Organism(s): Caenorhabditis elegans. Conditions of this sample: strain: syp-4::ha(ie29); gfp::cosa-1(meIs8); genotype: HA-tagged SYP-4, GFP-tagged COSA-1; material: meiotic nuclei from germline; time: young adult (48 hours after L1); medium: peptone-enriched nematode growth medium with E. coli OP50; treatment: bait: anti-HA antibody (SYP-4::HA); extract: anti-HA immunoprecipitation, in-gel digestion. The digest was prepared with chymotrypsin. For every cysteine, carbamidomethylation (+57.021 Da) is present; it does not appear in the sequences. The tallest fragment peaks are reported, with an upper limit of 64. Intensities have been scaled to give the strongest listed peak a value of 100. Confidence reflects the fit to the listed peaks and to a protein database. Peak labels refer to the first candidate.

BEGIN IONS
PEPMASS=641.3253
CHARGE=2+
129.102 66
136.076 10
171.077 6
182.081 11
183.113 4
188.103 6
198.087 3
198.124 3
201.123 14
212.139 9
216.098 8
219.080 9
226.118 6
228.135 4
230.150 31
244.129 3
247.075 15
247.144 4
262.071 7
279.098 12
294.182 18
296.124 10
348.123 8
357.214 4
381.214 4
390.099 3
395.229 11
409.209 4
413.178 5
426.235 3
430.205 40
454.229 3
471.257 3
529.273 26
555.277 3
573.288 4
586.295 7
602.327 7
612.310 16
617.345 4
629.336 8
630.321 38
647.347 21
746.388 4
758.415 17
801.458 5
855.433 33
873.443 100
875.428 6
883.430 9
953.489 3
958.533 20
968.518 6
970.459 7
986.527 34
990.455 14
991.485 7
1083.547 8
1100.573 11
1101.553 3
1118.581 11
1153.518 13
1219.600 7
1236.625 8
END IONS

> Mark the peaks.
y1	182.081
y2	296.124
y3	409.209
b4	430.205
b5	529.273
b6	630.321
b7	758.415
b8	873.443
b9	986.527
b10	1100.573
y2-NH3	279.098
b4-NH3	413.178
b6-H2O	612.310
b8-H2O	855.433
b9-H2O	968.518
b10-NH3	1083.547
a6	602.327
a9	958.533
int. VT-H2O	183.113
int. VT	201.123
int. TK-H2O	212.139
int. LN	228.135
int. TK	230.150
int. KD	244.129
int. KDL	357.214
int. KDLN	471.257
Imm-Y	136.076

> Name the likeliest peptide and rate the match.
RSADVTKDLNY 0.99